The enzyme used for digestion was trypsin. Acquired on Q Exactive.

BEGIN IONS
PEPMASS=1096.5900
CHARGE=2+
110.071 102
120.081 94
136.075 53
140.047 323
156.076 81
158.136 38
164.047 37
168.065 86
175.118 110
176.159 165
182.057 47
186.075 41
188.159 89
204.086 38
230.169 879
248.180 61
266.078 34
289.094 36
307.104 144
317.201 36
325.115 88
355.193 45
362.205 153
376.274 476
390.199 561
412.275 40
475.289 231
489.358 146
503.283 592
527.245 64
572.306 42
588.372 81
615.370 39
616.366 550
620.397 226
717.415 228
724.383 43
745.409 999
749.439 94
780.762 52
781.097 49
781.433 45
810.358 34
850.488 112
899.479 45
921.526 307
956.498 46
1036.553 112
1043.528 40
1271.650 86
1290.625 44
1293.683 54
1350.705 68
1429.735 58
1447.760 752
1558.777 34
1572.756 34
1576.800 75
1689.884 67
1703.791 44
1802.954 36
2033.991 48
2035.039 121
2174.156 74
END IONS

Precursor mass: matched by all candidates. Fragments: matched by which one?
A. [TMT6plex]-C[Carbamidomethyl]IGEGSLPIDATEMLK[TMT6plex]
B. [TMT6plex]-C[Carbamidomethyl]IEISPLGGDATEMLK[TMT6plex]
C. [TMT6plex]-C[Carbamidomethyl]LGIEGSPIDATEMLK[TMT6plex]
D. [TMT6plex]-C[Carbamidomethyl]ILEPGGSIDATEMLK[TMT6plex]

(D)

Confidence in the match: 99%
Explained peaks: 376.274 [y1], 489.358 [y2], 620.397 [y3], 749.439 [y4], 850.488 [y5], 921.526 [y6], 1036.553 [y7], 1293.683 [y10], 1350.705 [y11], 1447.760 [y12], 724.383 [y12++], 1576.800 [y13], 1689.884 [y14], 1802.954 [y15], 390.199 [b1], 503.283 [b2], 616.366 [b3], 745.409 [b4], 899.479 [b6], 956.498 [b7], 1043.528 [b8], 1271.650 [b10], 1572.756 [b13], 1558.777 [y13-H2O], 362.205 [a1], 475.289 [a2], 588.372 [a3], 717.415 [a4], 527.245 [internal PGGSID], 230.169 [cleaved tag]